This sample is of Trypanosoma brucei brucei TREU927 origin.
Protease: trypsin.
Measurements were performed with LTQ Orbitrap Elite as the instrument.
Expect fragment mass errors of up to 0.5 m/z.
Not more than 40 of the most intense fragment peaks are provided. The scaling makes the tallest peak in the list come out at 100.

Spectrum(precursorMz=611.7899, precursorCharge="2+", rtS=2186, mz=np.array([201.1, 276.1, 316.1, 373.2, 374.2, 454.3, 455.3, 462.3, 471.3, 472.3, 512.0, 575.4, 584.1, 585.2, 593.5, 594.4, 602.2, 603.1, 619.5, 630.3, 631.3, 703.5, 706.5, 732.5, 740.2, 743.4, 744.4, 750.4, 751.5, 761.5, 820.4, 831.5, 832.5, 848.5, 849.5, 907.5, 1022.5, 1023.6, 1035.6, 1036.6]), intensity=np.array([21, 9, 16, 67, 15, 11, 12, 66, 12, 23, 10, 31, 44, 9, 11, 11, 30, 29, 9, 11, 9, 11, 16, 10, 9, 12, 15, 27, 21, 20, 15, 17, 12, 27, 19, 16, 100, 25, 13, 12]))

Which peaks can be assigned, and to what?
201.1 (b2), 276.1 (y2), 316.1 (b3), 454.3 (y7²⁺), 462.3 (y3), 512.0 (y8²⁺), 575.4 (y4), 630.3 (b6-H2O), 706.5 (y5), 743.4 (b7-H2O), 744.4 (b7-NH3), 761.5 (b7), 820.4 (y6), 907.5 (y7), 1022.5 (y8), 1023.6 (y8 iso1)

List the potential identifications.
SLDSNMIWEK
Confidence: 99%

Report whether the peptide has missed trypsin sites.
Zero missed sites.